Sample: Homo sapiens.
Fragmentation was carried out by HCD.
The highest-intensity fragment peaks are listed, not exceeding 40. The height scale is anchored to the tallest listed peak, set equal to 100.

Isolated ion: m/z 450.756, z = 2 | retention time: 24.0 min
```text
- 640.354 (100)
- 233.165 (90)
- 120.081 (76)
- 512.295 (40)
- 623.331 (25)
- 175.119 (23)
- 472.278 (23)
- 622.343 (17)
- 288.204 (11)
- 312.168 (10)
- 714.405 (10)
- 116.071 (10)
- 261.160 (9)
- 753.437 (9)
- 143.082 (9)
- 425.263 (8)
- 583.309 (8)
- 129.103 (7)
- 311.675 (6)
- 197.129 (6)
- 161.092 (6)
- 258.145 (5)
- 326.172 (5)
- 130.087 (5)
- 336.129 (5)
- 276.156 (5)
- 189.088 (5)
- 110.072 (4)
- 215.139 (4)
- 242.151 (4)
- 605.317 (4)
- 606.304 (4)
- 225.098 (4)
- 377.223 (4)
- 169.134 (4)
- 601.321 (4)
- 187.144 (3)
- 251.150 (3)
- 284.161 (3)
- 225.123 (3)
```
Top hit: FIQSHIR
Match confidence: low
Runners-up: FIQSHLR (low)
These differ only by I and L, which have the same mass.
Interpreted peaks for the first candidate: 110.072 (immonium H), 120.081 (immonium F), 175.119 (y1+), 225.098 (int(SH)), 233.165 (a2+), 242.151 (int(IQ)), 251.150 (int(HI)), 261.160 (b2+), 288.204 (y2+), 311.675 (y5-H2O++), 312.168 (y5-NH3++), 377.223 (y6++), 425.263 (y3+), 512.295 (y4+), 622.343 (y5-H2O+), 623.331 (y5-NH3+), 640.354 (y5+), 753.437 (y6+)